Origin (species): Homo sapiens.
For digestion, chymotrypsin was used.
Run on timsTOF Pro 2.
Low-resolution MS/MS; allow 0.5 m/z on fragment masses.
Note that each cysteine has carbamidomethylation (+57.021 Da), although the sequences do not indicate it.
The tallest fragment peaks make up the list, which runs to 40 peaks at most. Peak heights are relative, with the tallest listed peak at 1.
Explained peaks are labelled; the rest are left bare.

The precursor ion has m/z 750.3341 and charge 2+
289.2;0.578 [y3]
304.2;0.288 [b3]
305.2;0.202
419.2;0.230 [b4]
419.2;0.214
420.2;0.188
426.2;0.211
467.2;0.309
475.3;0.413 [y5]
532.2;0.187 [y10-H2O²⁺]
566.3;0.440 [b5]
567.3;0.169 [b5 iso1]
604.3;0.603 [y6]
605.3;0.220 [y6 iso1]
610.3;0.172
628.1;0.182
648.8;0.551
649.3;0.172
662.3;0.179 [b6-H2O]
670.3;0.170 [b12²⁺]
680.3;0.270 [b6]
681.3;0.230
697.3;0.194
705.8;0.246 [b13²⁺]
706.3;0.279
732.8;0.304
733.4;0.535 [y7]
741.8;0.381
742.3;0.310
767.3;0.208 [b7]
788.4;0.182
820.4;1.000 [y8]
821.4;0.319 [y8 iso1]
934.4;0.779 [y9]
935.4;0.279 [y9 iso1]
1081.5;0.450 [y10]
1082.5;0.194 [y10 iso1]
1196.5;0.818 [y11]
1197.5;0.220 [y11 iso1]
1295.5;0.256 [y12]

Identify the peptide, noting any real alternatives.
GFVDFNSEEDAKAA
Confidence: very high, 99%